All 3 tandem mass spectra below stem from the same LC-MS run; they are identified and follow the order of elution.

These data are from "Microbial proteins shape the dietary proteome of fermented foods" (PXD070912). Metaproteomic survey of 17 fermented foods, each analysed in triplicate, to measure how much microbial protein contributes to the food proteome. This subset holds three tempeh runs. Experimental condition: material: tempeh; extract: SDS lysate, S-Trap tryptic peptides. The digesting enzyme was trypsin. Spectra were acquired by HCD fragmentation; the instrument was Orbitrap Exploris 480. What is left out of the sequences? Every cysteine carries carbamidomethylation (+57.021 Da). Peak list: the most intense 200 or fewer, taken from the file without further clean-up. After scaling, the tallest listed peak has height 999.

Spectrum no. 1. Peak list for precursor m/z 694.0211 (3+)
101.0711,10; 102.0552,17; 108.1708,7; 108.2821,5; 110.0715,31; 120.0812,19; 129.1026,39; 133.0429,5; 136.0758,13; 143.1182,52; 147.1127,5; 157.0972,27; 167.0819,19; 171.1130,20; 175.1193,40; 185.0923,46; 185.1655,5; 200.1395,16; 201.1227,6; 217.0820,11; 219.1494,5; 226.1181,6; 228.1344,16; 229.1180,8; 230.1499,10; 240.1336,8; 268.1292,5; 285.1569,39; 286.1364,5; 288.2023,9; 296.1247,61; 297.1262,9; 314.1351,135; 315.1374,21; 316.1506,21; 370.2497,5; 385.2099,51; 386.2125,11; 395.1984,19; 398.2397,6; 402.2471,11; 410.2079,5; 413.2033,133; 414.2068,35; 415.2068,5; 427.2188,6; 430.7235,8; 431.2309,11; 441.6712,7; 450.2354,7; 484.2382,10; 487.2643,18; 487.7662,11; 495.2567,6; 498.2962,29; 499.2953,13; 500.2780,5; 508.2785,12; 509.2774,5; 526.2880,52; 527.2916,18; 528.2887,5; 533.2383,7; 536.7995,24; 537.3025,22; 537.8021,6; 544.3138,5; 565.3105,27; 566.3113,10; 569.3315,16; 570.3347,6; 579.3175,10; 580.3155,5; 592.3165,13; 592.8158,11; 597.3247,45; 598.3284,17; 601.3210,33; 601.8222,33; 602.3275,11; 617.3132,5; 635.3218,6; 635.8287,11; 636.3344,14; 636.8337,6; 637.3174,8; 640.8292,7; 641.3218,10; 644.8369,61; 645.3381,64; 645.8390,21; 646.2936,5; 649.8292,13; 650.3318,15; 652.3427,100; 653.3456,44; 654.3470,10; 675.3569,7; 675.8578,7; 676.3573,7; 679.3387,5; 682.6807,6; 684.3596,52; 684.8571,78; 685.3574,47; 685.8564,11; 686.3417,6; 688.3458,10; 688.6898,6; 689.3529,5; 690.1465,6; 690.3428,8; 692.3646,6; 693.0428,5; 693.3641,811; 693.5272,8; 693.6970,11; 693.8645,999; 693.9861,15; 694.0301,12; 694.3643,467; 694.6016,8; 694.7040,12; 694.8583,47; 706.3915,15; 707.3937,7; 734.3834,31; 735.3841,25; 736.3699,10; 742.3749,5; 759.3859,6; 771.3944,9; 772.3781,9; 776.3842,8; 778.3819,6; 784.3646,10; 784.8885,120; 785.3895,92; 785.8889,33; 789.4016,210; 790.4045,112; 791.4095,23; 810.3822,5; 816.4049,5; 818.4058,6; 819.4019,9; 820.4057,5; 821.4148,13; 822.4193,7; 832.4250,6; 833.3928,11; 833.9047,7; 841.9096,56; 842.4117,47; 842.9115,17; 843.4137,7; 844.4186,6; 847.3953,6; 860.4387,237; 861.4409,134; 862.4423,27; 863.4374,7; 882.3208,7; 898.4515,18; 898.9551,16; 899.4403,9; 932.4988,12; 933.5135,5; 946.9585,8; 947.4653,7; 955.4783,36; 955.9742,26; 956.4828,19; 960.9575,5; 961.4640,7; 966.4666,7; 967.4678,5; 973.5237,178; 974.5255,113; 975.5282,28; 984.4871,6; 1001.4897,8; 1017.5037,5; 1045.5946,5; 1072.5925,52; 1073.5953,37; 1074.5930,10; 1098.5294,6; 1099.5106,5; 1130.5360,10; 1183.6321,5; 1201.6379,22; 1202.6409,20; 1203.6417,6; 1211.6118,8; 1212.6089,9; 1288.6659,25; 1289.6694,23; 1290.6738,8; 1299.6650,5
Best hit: GINLNPCEHIMEKIQAGR, 0.90
Modifications: only the fixed ones
Molecular formula: C87H146N28O27S2
Theoretical neutral mass: 2079.0354 Da
Precursor mass error: +2.9 ppm
Order taken from the database: G1-I2, P6-I10, M11-G17
Fragment ions: 101.07: imm(Q) | 102.06: imm(E) | 110.07: imm(H) | 133.04: imm(C(cam)) | 143.12: a2+ | 171.11: b2+ | 175.12: y1+ | 268.13: b3-NH3+ | 285.16: b3+ | 398.24: b4+ | 495.26: b5-NH3+ | 637.32: y16+++ | 688.35: prec-NH3+++ | 784.89: y13++ | 785.39: y13++ isotope | 785.89: y13++ 2nd isotope | 816.40: b14-H2O++ | 833.39: y14-NH3++ | 841.91: y14++ | 842.41: y14++ isotope | 842.91: y14++ 2nd isotope | 843.41: y14++ 3rd isotope | 898.45: y15++ | 898.96: y15++ isotope | 932.50: y8+ | 946.96: y16-NH3++ | 947.47: y16-NH3++ isotope | 955.48: y16++ | 955.97: y16++ isotope | 956.48: y16++ 2nd isotope | 1130.54: b10-H2O+

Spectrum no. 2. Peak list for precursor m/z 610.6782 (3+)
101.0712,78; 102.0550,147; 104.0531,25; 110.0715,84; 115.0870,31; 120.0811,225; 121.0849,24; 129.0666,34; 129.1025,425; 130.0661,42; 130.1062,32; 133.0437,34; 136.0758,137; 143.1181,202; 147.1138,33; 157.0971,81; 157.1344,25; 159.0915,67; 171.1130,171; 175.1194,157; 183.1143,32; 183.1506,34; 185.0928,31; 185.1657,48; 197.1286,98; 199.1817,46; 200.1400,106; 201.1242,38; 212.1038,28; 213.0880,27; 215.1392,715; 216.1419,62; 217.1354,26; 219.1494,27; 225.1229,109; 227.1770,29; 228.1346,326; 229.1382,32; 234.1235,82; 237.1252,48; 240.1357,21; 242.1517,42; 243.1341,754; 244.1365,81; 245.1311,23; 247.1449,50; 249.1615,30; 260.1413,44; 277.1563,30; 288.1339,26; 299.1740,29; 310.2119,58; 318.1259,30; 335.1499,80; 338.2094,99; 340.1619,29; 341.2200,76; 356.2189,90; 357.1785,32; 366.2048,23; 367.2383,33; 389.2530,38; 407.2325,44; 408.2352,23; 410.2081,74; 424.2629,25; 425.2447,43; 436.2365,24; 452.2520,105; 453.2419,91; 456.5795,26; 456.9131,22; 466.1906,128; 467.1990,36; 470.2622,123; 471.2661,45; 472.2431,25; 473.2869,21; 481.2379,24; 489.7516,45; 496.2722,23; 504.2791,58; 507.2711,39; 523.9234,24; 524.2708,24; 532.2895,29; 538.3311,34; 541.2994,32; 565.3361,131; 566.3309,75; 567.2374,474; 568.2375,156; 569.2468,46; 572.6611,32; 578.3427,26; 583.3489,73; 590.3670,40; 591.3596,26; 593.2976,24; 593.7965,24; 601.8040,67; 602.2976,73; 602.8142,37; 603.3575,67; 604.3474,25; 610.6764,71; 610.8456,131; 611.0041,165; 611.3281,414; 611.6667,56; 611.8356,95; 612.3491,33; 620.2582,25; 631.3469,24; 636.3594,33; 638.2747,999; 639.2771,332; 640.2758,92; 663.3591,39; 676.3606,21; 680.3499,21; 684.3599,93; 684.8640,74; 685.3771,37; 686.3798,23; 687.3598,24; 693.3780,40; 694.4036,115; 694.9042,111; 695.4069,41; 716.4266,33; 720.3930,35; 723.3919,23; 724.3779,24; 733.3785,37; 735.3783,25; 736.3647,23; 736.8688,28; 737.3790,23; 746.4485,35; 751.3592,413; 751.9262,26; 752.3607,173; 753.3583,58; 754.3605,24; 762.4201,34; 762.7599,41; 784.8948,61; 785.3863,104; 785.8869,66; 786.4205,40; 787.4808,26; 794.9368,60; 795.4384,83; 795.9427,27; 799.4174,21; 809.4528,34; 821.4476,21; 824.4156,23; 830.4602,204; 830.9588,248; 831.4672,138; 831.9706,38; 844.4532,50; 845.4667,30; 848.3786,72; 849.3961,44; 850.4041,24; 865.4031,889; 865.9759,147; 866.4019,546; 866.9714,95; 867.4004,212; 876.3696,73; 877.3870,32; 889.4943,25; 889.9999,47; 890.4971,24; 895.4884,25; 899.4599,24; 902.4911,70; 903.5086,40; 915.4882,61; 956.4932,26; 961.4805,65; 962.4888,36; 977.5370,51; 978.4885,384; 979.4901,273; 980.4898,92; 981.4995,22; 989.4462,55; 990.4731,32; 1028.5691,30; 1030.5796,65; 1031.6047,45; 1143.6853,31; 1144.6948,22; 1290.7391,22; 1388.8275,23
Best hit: VAASNPFLKDALVDTLR, 0.90
Modifications: none
Molecular formula: C82H136N22O25
Theoretical neutral mass: 1829.0047 Da
Precursor mass error: +4.4 ppm
Order taken from the database: S4-N5, T15-L16
Fragment ions: 120.08: imm(F) | 121.08: imm(F) isotope | 143.12: a2+ | 171.11: b2+ | 175.12: y1+ | 242.15: b3+ | 389.25: y3+ | 504.28: y4+ | 603.36: y5+ | 610.68: prec+++ | 687.36: b7+ | 694.40: y12++ | 694.90: y12++ isotope | 695.41: y12++ 2nd isotope | 716.43: y6+ | 786.42: y14-NH3++ | 787.48: y7+ | 794.94: y14++ | 795.44: y14++ isotope | 795.94: y14++ 2nd isotope | 821.45: y15-H2O++ | 830.46: y15++ | 830.96: y15++ isotope | 831.47: y15++ 2nd isotope | 831.97: y15++ 3rd isotope | 865.98: y16++ | 902.49: y8+ | 1030.58: y9+ | 1143.69: y10+ | 1144.69: y10+ isotope | 1290.74: y11+
Probably mixed in: ELINLATMCR (2+), giving 243.13: b2+ | 335.15: y2+ | 356.22: b3+ | 466.19: y3+ | 470.26: b4+ | 567.24: y4+ | 583.35: b5+ | 638.27: y5+ | 751.36: y6+ | 865.40: y7+ | 978.49: y8+

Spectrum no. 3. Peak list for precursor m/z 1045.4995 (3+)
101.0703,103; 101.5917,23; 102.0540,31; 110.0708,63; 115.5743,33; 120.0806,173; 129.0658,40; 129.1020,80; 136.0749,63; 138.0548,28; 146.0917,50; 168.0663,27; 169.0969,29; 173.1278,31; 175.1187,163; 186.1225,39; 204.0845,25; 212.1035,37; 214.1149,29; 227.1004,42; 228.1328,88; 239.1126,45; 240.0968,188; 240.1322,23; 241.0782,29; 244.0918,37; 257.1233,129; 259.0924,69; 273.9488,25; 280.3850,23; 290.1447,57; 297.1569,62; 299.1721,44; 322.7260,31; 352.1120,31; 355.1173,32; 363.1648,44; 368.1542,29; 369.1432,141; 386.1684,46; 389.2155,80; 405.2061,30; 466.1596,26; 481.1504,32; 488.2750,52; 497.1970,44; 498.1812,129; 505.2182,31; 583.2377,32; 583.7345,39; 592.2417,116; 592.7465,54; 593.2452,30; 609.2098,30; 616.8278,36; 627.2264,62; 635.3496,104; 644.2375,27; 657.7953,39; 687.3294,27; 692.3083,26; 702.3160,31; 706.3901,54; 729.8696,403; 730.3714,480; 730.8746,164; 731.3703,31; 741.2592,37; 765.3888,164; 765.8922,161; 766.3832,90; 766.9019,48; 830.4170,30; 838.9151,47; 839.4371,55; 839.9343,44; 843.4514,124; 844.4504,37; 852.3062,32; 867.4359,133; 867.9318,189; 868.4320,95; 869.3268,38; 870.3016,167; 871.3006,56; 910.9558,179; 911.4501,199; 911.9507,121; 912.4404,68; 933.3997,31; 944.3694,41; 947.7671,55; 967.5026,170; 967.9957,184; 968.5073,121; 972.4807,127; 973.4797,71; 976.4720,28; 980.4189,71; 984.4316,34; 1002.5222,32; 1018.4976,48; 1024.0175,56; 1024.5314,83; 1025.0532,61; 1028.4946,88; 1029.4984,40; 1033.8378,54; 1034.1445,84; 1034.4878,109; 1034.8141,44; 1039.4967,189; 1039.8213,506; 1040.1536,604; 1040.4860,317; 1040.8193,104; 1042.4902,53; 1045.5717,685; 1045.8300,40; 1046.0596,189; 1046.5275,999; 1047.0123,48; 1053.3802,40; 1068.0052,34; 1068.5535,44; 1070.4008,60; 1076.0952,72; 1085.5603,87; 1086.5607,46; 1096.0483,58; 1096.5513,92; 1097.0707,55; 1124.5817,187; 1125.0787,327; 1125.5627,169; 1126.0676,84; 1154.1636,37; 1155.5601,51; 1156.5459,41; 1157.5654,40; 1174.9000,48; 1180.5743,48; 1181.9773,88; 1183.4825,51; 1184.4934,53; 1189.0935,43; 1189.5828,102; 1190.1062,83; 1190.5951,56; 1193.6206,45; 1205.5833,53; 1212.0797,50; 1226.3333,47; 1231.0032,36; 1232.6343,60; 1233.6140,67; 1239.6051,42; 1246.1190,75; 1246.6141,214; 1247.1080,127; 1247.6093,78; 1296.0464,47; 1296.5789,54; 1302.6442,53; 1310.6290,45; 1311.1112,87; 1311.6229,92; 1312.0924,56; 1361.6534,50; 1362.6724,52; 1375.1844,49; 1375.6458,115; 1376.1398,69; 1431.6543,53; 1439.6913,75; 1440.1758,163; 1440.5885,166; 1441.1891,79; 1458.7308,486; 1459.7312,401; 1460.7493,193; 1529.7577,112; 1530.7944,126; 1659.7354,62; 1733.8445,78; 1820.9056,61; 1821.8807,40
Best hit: QQEEENEGGSILSGFAPEFLEHAFVVDR, 0.99
Modifications: none
Molecular formula: C138H204N36O48
Theoretical neutral mass: 3133.4629 Da
Precursor mass error: +4.4 ppm
Order taken from the database: G9-S10, P17-E18
Fragment ions: 101.07: a1+ | 102.05: imm(E) | 110.07: imm(H) | 120.08: imm(F) | 169.10: int. AP | 175.12: y1+ | 227.10: int. PE | 239.11: b2-H2O+ | 240.10: b2-NH3+ | 244.09: int. EN | 257.12: b2+ | 259.09: int. EE | 290.14: y2+ | 363.16: int. SGFA | 368.15: b3-H2O+ | 369.14: b3-NH3+ | 386.17: b3+ | 389.22: y3+ | 488.28: y4+ | 497.20: b4-H2O+ | 498.18: b4-NH3+ | 616.83: y10++ | 627.23: b5-NH3+ | 635.35: y5+ | 706.39: y6+ | 729.87: y12++ | 730.37: y12++ isotope | 730.87: y12++ 2nd isotope | 731.37: y12++ 3rd isotope | 741.26: b6-NH3+ | 765.39: y13++ | 765.89: y13++ isotope | 830.42: y14-NH3++ | 838.92: y14++ | 843.45: y7+ | 844.45: y7+ isotope | 867.44: y15++ | 867.93: y15++ isotope | 868.43: y15++ 2nd isotope | 869.33: b7-H2O+ | 870.30: b7-NH3+ | 871.30: b7-NH3+ isotope | 910.96: y16++ | 911.45: y16++ isotope | 911.95: y16++ 2nd isotope | 944.37: b8+ | 967.50: y17++ | 968.00: y17++ isotope | 972.48: y8+ | 973.48: y8+ isotope | 1024.02: y18++ | 1039.50: prec-H2O+++ | 1039.82: prec-NH3+++ | 1040.15: prec-NH3+++ isotope | 1040.49: prec-NH3+++ 2nd isotope | 1040.82: prec-NH3+++ 3rd isotope | 1068.55: y9-NH3+ | 1070.40: b10-H2O+ | 1085.56: y9+ | 1086.56: y9+ isotope | 1096.05: y20++ | 1096.55: y20++ isotope | 1124.58: y21++ | 1125.08: y21++ isotope | 1180.57: y22-NH3++ | 1183.48: b11-H2O+ | 1184.49: b11-NH3+ | 1189.09: y22++ | 1232.63: y10+ | 1246.12: y23++ | 1246.61: y23++ isotope | 1247.11: y23++ 2nd isotope | 1247.61: y23++ 3rd isotope | 1296.58: b12-H2O+ | 1310.63: y24++ | 1375.18: y25++ | 1439.69: y26++ | 1458.73: y12+ | 1459.73: y12+ isotope | 1529.76: y13+ | 1659.74: b16-NH3+ | 1733.84: y15+ | 1820.91: y16+